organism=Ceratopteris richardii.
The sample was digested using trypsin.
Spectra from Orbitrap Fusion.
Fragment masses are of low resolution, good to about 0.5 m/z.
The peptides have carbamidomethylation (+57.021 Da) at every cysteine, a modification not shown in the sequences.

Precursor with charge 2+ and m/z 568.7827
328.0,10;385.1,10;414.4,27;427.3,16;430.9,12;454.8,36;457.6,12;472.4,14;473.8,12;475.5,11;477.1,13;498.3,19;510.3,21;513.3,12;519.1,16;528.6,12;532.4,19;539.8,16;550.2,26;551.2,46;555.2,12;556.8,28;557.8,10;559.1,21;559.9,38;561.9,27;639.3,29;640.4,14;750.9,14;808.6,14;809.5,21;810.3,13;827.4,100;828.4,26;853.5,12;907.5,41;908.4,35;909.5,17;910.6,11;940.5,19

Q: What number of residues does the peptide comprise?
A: It contains 10 residues.

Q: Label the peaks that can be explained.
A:
510.3  y4
639.3  y5 +E
809.5  y7 +GI
454.8  y8++ +V
385.1  b4
498.3  b5 +I
559.9  precursor-H2O++
640.4  y5 isotope

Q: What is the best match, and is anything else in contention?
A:
  DIVGIEDGYR (99%)

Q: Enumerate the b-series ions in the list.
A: b4 and b5.